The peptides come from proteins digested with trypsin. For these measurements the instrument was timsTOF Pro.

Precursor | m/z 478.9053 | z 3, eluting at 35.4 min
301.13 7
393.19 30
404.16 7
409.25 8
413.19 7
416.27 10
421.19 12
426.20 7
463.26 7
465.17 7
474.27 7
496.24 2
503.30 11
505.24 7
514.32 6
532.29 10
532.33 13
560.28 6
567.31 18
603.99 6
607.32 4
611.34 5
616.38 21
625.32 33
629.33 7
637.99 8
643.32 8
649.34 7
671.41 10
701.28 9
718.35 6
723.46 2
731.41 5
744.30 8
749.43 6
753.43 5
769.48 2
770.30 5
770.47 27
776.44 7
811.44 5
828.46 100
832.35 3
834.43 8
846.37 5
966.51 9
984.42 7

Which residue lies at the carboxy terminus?
R (arginine).

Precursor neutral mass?
Mass (neutral) 1433.694 Da, computed as (m/z − 1.00728) × 3.

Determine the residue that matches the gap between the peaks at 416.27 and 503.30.
The observed gap, 87.03, agrees with the residue mass of serine (S), 87.03.

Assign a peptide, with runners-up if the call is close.
GEDAPHPDLSQIR (0.99)

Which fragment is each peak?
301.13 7 n/a
393.19 30 n/a
404.16 7 n/a
409.25 8 n/a
413.19 7 n/a
416.27 10 y3
421.19 12 internal DAPH
426.20 7 n/a
463.26 7 n/a
465.17 7 n/a
474.27 7 n/a
496.24 2 n/a
503.30 11 y4
505.24 7 n/a
514.32 6 n/a
532.29 10 n/a
532.33 13 n/a
560.28 6 n/a
567.31 18 y10^2
603.99 6 n/a
607.32 4 n/a
611.34 5 n/a
616.38 21 y5
625.32 33 n/a
629.33 7 n/a
637.99 8 n/a
643.32 8 n/a
649.34 7 n/a
671.41 10 n/a
701.28 9 n/a
718.35 6 n/a
723.46 2 n/a
731.41 5 y6
744.30 8 n/a
749.43 6 n/a
753.43 5 n/a
769.48 2 n/a
770.30 5 n/a
770.47 27 n/a
776.44 7 n/a
811.44 5 y7-NH3
828.46 100 y7
832.35 3 n/a
834.43 8 n/a
846.37 5 n/a
966.51 9 n/a
984.42 7 n/a

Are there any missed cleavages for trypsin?
Missed sites: 0.

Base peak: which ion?
m/z 828.46 is due to y7, that is, the last 7 residues (PDLSQIR), charge 1+.